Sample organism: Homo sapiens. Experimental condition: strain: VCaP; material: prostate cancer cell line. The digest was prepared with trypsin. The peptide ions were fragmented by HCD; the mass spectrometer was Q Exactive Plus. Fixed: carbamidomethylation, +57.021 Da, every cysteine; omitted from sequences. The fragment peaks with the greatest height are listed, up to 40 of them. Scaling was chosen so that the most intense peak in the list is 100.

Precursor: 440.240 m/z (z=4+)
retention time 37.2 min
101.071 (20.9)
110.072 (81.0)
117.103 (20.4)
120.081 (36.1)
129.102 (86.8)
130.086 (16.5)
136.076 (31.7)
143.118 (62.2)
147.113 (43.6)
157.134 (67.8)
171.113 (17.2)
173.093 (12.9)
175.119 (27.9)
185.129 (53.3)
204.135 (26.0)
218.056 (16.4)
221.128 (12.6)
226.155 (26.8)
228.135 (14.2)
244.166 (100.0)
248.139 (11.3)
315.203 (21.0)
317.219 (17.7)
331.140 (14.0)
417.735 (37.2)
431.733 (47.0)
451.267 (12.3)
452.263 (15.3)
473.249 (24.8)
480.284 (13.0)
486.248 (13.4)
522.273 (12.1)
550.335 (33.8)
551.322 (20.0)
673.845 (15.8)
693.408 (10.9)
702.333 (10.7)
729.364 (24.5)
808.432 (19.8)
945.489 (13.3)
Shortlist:
* LAVQNSSLHDIQHAPK (prob. 0.99)
Molecular formula: C76H124N24O24 | Calculated monoisotopic mass: 1756.9220 Da | Share of listed intensity explained: 63% | Bond coverage: 9 of 15 | Source protein: TATA-binding protein-associated factor 172 (BTAF1, O14981) | Residues the ladder does not order: L1-A2, V3-Q4, N5-L8, I11-Q12
Annotation: immonium Q 101.071 | immonium H 110.072 | y1-H2O 129.102 | y1-NH3 130.086 | int(AV-CO) 143.118 | y1 147.113 | a2 157.134 | int(AV) 171.113 | b2 185.129 | y2-H2O 226.155 | int(VQ) 228.135 | y2 244.166 | y3 315.203 | y4 452.263 | y8(2+) 473.249 | y12(2+) 673.845 | y6 693.408 | y13-NH3(2+) 729.364 | y7 808.432 | y8 945.489